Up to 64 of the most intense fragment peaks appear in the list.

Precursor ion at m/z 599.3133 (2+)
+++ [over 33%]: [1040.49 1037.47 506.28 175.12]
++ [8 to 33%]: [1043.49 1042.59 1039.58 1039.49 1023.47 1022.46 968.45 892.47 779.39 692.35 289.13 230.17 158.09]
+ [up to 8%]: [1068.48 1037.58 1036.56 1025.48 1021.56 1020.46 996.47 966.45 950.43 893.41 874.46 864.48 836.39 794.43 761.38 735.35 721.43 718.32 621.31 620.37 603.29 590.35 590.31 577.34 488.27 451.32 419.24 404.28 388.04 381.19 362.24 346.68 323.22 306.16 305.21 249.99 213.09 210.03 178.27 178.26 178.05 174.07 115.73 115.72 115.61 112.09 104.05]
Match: [+304.2071]-GTNDSLMR (prob. 99%)
Elemental formula: C42[13C]7H85N13[15N]2O17S; Calculated monoisotopic mass: 1196.6144 Da; Mass error: -2.0 ppm; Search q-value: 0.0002; Protein match: Desmin (Des, P31001); Residues: 339-346; Protein's organism: Mus musculus; Neutral mass: 1196.612 Da; Order not shown by the fragments: none
Matched peaks: 104.05 Imm-M, 112.09 Imm-R-NH3, 158.09 y1-NH3, 175.12 y1, 289.13 y2-NH3, 305.21 cleaved tag, 306.16 y2, 362.24 b1, 419.24 y3, 488.27 y4-H2O, 506.28 y4, 590.31 prec-H2O 2+, 603.29 y5-H2O, 621.31 y5, 692.35 b4, 718.32 y6-NH3, 735.35 y6, 761.38 b5-H2O, 779.39 b5, 836.39 y7, 864.48 a6, 874.46 b6-H2O, 892.47 b6

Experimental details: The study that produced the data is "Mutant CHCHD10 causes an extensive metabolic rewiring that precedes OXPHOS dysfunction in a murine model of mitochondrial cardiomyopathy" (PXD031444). This one is from Mus musculus. The sample: material: heart. The digest was prepared with trypsin. Note that the data were acquired on Orbitrap Fusion Lumos with HCD fragmentation.